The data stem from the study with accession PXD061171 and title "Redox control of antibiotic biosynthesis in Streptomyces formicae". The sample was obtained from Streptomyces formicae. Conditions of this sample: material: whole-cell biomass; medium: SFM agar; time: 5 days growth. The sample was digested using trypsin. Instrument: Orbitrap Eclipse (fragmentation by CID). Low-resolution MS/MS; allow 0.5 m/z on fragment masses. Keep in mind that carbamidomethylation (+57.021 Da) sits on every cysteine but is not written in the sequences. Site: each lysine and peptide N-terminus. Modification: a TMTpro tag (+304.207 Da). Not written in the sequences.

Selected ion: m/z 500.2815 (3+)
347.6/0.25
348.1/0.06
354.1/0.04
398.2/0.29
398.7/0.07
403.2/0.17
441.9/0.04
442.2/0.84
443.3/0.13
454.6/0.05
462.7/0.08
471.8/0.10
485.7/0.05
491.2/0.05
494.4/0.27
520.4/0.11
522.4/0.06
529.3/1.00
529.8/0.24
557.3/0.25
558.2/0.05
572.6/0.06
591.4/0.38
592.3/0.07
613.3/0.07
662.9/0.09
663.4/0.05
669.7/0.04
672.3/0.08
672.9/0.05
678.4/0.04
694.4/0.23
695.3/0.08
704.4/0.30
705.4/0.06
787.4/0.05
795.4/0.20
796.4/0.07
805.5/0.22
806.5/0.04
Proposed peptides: {"AGSAITHDPAVR": "99%"}
Formula: C58[13C]7H108N18[15N]2O20
Monoisotopic mass: 1497.8224 Da
Intensity explained: 85%
Observed mass: 1497.823 Da
Fragment assignments:
529.3	b8++
442.2	y4
591.4	b4
704.4	b5
398.2	y7++
494.4	precursor-H2O+++
347.6	y6++
557.3	y5
694.4	y6
805.5	b6
795.4	y7
403.2	b6++
443.3	y4 iso1
520.4	b3 or b8-H2O++
471.8	b7++
662.9	b11++
462.7	b7-H2O++
695.3	y6 iso1
592.3	b4 iso1
796.4	y7 iso1
613.3	b10++
705.4	b5 iso1
558.2	y5 iso1
787.4	b6-H2O
806.5	b6 iso1